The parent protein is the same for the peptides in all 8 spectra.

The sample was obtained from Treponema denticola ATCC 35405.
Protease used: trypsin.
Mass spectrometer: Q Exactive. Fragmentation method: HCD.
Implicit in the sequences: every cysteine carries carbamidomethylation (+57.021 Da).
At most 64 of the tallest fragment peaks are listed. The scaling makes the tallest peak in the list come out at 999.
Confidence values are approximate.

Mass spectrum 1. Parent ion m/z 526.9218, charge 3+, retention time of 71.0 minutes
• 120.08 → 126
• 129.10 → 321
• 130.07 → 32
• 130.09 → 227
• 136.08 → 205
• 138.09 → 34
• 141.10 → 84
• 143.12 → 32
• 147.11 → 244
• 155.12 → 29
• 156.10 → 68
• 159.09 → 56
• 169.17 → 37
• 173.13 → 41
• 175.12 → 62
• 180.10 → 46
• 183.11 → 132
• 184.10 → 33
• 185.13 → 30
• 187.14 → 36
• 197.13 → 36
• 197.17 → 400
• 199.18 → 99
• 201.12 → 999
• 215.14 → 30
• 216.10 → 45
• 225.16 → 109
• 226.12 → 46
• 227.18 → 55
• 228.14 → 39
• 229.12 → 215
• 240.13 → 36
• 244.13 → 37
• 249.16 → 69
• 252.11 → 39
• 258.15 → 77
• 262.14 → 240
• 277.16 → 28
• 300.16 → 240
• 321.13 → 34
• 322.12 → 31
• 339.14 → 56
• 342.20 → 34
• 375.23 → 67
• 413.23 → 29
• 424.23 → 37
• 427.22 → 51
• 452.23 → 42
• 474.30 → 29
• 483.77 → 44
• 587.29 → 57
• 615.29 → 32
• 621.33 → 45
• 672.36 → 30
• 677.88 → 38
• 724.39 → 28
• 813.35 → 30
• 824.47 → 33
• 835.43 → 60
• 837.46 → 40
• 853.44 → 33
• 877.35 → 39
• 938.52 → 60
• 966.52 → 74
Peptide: DLLSNHYM(+15.99)DVIDK (99%)
Assignments: 147.11: y1, 262.14: y2, 375.23: y3, 474.30: y4, 229.12: b2, 342.20: b3, 129.10: y1-H2O, 130.09: y1-NH3, 244.13: y2-H2O, 672.36: y6-CH4SO, 201.12: a2, 321.13: internal-SNH-H2O, 339.14: internal-SNH, 452.23: internal-LSNH, 136.08: immonium Y

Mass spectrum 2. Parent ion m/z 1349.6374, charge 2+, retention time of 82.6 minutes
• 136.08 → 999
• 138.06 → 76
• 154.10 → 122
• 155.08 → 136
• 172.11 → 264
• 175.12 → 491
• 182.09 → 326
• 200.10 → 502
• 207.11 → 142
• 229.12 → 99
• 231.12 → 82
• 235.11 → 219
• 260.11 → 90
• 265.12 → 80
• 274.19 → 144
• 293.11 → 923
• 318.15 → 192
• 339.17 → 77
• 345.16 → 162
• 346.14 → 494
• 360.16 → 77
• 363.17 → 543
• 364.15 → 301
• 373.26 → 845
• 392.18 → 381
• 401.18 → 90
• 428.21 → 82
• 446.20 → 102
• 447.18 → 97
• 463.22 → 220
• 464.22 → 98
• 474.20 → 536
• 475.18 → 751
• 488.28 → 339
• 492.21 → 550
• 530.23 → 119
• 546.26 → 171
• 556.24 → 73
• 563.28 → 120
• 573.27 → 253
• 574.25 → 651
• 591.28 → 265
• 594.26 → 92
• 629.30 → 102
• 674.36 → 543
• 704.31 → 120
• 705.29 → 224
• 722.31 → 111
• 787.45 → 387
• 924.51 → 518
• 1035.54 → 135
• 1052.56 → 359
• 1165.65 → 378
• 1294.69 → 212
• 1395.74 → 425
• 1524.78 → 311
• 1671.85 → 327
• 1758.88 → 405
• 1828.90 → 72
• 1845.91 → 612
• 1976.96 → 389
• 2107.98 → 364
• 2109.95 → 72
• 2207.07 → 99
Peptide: QAYEVMMSSFETEIQHLWDVVR (99%)
Assignments: 175.12: y1, 274.19: y2, 373.26: y3, 488.28: y4, 674.36: y5, 787.45: y6, 924.51: y7, 1052.56: y8, 1165.65: y9, 1294.69: y10, 1395.74: y11, 1524.78: y12, 1671.85: y13, 1758.88: y14, 1845.91: y15, 1976.96: y16, 2107.98: y17, 2207.07: y18, 200.10: b2, 363.17: b3, 492.21: b4, 591.28: b5, 1035.54: y8-NH3, 1828.90: y15-NH3, 182.09: b2-H2O, 345.16: b3-H2O, 346.14: b3-NH3, 474.20: b4-H2O, 475.18: b4-NH3, 573.27: b5-H2O, 574.25: b5-NH3, 704.31: b6-H2O, 705.29: b6-NH3, 172.11: a2, 464.22: a4, 563.28: a5, 207.11: internal-AY-CO, 229.12: internal-EV, 231.12: internal-VM, 235.11: internal-AY, 265.12: internal-YE-CO, 293.11: internal-YE, 360.16: internal-EVM, 364.15: internal-AYE, 392.18: internal-YEV, 401.18: internal-WDV, 463.22: internal-AYEV, 136.08: immonium Y

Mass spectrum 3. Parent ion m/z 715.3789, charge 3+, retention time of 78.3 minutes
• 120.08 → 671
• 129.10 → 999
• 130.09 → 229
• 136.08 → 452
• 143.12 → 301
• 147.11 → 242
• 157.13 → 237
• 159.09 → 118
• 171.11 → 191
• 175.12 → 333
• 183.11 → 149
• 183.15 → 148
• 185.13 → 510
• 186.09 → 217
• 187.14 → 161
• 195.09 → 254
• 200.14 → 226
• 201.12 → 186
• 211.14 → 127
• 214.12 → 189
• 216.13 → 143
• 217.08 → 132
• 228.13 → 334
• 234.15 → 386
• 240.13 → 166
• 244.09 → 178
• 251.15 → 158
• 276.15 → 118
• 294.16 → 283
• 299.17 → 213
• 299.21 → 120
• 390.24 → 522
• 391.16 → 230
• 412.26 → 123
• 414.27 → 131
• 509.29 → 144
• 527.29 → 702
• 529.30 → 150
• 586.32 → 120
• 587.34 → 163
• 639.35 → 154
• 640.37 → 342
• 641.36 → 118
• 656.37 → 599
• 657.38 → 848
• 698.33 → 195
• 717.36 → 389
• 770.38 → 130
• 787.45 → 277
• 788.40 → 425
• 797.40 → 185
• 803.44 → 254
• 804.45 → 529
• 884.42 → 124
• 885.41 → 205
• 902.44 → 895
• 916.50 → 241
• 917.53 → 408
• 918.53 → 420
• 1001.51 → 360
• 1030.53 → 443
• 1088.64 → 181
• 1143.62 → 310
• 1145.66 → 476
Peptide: KATLDGMANVLNEFLHGVSK (99%)
Assignments: 147.11: y1, 234.15: y2, 390.24: y4, 527.29: y5, 787.45: y7, 1030.53: y9, 1143.62: y10, 200.14: b2, 414.27: b4, 529.30: b5, 586.32: b6, 717.36: b7, 788.40: b8, 902.44: b9, 1001.51: b10, 129.10: y1-H2O, 130.09: y1-NH3, 216.13: y2-H2O, 183.11: b2-NH3, 770.38: b8-H2O, 884.42: b9-H2O, 885.41: b9-NH3, 186.09: internal-AN, 195.09: internal-HG, 214.12: internal-NV, 228.13: internal-LN, 244.09: internal-NE, 251.15: internal-LH, 294.16: internal-HGV, 391.16: internal-NEF, 120.08: immonium F

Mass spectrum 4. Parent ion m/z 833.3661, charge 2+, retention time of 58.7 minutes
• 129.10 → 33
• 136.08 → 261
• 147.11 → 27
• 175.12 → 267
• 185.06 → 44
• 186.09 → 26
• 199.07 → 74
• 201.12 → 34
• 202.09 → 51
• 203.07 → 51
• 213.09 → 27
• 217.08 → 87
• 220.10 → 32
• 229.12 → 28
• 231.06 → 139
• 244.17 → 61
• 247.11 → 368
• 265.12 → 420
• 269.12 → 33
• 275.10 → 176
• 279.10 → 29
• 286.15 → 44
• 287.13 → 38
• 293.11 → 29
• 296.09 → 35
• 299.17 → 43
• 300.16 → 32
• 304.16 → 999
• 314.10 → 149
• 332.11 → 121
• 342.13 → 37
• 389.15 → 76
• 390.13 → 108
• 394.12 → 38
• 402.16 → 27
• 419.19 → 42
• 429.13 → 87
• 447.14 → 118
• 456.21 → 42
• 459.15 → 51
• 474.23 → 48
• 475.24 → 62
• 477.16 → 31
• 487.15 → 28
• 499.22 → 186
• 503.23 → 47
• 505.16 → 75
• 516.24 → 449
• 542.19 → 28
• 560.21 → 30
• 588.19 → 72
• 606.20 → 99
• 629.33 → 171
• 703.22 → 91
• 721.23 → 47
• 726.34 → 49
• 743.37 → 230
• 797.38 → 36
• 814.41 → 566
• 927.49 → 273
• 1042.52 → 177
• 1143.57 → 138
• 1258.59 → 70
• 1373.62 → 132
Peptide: EYDDTDIANLPDER (99%)
Assignments: 175.12: y1, 304.16: y2, 419.19: y3, 516.24: y4, 629.33: y5, 743.37: y6, 814.41: y7, 927.49: y8, 1042.52: y9, 1143.57: y10, 1258.59: y11, 1373.62: y12, 293.11: b2, 286.15: y2-H2O, 287.13: y2-NH3, 402.16: y3-NH3, 499.22: y4-NH3, 726.34: y6-NH3, 797.38: y7-NH3, 275.10: b2-H2O, 390.13: b3-H2O, 505.16: b4-H2O, 606.20: b5-H2O, 721.23: b6-H2O, 265.12: a2, 186.09: internal-AN, 199.07: internal-DT-H2O, 201.12: internal-DI-CO, 203.07: internal-DD-CO, 213.09: internal-PD, 217.08: internal-DT, 229.12: internal-DI, 231.06: internal-DD, 279.10: internal-YD, 299.17: internal-IAN, 300.16: internal-DIA, 314.10: internal-DDT-H2O, 332.11: internal-DDT, 342.13: internal-PDE, 394.12: internal-YDD, 447.14: internal-DDTD, 136.08: immonium Y

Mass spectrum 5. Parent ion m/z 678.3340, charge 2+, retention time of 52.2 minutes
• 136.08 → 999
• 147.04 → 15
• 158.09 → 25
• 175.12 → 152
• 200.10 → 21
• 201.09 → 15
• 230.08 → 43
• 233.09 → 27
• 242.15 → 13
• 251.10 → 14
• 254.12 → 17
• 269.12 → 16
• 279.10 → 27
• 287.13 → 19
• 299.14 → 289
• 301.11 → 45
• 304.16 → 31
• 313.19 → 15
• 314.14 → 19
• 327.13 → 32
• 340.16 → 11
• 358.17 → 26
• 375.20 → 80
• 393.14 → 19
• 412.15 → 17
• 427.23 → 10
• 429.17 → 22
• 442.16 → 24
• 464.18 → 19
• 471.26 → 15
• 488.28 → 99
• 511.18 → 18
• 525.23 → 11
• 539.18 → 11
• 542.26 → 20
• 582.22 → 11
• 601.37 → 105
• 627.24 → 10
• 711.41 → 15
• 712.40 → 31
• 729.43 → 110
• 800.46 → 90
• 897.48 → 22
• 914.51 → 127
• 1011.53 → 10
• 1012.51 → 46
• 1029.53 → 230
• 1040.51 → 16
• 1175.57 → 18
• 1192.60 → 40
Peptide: YYDNAQLLAER (99%)
Assignments: 175.12: y1, 304.16: y2, 375.20: y3, 488.28: y4, 601.37: y5, 729.43: y6, 800.46: y7, 914.51: y8, 1029.53: y9, 1192.60: y10, 327.13: b2, 442.16: b3, 627.24: b5, 158.09: y1-NH3, 287.13: y2-NH3, 358.17: y3-NH3, 471.26: y4-NH3, 711.41: y6-H2O, 712.40: y6-NH3, 897.48: y8-NH3, 1011.53: y9-H2O, 1012.51: y9-NH3, 1175.57: y10-NH3, 539.18: b4-NH3, 299.14: a2, 200.10: internal-AQ, 201.09: internal-AE, 230.08: internal-DN, 242.15: internal-QL, 251.10: internal-YD-CO, 279.10: internal-YD, 301.11: internal-DNA, 313.19: internal-AQL, 314.14: internal-NAQ, 393.14: internal-YDN, 427.23: internal-NAQL, 429.17: internal-DNAQ, 464.18: internal-YDNA, 136.08: immonium Y

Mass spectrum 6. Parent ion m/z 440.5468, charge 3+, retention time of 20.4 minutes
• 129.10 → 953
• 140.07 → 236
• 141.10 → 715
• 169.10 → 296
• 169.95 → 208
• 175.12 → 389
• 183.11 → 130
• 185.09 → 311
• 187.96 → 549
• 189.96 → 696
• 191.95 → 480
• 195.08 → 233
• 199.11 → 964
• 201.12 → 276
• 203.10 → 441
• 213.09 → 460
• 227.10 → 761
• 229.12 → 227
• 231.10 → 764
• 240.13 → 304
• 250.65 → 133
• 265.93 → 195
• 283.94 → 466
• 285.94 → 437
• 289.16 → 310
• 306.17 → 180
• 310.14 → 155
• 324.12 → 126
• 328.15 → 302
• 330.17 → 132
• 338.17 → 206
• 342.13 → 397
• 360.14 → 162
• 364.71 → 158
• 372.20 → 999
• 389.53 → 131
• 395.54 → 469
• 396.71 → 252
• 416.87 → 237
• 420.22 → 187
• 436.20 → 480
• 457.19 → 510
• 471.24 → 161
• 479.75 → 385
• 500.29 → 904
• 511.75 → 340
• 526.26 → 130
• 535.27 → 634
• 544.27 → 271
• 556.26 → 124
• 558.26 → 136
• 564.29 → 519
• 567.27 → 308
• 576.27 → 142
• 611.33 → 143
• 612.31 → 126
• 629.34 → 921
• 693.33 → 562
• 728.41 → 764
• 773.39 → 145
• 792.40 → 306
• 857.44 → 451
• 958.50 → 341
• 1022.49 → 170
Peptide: APETEVEKM(+15.99)NR (99%)
Assignments: 175.12: y1, 289.16: y2, 436.20: y3, 564.29: y4, 693.33: y5, 792.40: y6, 396.71: y6++, 1022.49: y8, 511.75: y8++, 576.27: y9++, 416.87: y10+++, 169.10: b2, 372.20: y3-CH4SO, 500.29: y4-CH4SO, 629.34: y5-CH4SO, 338.17: y5-H2O++, 728.41: y6-CH4SO, 364.71: y6-CH4SO++, 857.44: y7-CH4SO, 958.50: y8-CH4SO, 479.75: y8-CH4SO++, 544.27: y9-CH4SO++, 567.27: y9-H2O++, 141.10: a2, 310.14: internal-PET-H2O, 328.15: internal-PET, 330.17: internal-TEV, 342.13: internal-ETE-H2O, 360.14: internal-ETE, 457.19: internal-PETE, 556.26: internal-PETEV

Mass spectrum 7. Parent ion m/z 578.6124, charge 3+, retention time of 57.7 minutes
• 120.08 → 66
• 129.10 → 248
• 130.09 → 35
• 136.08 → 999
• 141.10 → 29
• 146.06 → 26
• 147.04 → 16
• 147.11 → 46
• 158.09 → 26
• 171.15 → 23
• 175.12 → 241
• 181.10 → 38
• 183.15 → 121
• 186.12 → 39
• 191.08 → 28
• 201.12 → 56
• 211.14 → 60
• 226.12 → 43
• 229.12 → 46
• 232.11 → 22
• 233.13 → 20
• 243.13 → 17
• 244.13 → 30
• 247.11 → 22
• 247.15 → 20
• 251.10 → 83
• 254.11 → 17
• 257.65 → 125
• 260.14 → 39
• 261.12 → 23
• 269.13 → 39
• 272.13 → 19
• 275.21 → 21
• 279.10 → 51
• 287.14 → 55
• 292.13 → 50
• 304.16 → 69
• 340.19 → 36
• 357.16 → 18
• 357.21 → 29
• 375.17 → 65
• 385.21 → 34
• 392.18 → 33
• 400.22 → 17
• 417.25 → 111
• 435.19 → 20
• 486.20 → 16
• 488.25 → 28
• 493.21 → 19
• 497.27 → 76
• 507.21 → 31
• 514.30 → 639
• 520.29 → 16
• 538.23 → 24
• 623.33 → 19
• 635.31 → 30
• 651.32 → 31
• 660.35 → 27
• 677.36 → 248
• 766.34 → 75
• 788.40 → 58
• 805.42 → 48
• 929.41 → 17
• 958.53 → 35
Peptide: MKDLYDYQYPIER (99%)
Assignments: 175.12: y1, 304.16: y2, 417.25: y3, 514.30: y4, 257.65: y4++, 677.36: y5, 805.42: y6, 260.14: b2, 375.17: b3, 488.25: b4, 651.32: b5, 766.34: b6, 929.41: b7, 158.09: y1-NH3, 287.14: y2-NH3, 400.22: y3-NH3, 497.27: y4-NH3, 788.40: y6-NH3, 357.16: b3-H2O, 623.33: a5, 183.15: internal-PI-CO, 201.12: internal-DL-CO, 211.14: internal-PI, 229.12: internal-DL, 233.13: internal-YP-CO, 243.13: internal-IE, 244.13: internal-KD, 251.10: internal-YD-CO, 261.12: internal-YP, 279.10: internal-YD, 292.13: internal-YQ, 340.19: internal-PIE, 357.21: internal-KDL, 392.18: internal-DLY, 507.21: internal-DLYD, 136.08: immonium Y

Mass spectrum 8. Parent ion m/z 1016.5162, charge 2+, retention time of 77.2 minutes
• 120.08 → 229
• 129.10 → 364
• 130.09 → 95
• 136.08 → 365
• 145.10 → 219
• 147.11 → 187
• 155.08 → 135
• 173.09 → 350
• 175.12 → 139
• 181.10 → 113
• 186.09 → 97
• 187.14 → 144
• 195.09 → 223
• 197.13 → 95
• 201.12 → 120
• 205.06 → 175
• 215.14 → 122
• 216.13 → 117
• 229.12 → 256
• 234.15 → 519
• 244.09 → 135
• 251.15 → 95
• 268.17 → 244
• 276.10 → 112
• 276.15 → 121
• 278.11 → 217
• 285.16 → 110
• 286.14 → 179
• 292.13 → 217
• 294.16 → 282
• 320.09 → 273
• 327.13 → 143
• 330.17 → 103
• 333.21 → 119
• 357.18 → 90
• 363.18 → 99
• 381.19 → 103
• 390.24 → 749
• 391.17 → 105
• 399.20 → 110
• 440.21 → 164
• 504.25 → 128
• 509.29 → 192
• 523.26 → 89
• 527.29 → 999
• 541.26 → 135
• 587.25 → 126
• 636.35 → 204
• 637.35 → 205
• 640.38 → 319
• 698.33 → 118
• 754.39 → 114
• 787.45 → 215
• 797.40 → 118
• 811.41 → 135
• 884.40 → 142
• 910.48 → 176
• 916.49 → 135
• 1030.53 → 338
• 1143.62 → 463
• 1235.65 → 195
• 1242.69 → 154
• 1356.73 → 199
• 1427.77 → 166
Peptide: ATLDGM(+15.99)ANVLNEFLHGVSK (99%)
Assignments: 147.11: y1, 234.15: y2, 333.21: y3, 390.24: y4, 527.29: y5, 640.38: y6, 787.45: y7, 916.49: y8, 1030.53: y9, 1143.62: y10, 1242.69: y11, 1356.73: y12, 1427.77: y13, 173.09: b2, 129.10: y1-H2O, 130.09: y1-NH3, 216.13: y2-H2O, 509.29: y5-H2O, 155.08: b2-H2O, 268.17: b3-H2O, 440.21: b5-H2O, 541.26: b6-CH4SO, 587.25: b6-H2O, 145.10: a2, 186.09: internal-AN, 187.14: internal-TL-CO, 195.09: internal-HG, 197.13: internal-TL-H2O, 201.12: internal-LD-CO, 205.06: internal-GM(+15.99), 215.14: internal-TL, 229.12: internal-LD, 244.09: internal-NE, 251.15: internal-LH, 276.10: internal-GM(+15.99)A, 285.16: internal-ANV, 286.14: internal-LDG, 294.16: internal-HGV, 320.09: internal-DGM(+15.99), 330.17: internal-TLD, 357.18: internal-LNE, 504.25: internal-LNEF, 120.08: immonium F

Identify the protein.
Cytoplasmic filament protein A (cfpA, Q73PF7).

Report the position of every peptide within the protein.
DLLSNHYMDVIDK (234-246), EYDDTDIANLPDER (372-385), YYDNAQLLAER (392-402), QAYEVMMSSFETEIQHLWDVVR (403-424), APETEVEKMNR (478-488), MKDLYDYQYPIER (508-520), KATLDGMANVLNEFLHGVSK (563-582), ATLDGMANVLNEFLHGVSK (564-582).

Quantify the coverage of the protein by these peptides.
Covered residues: 104/682 (15%).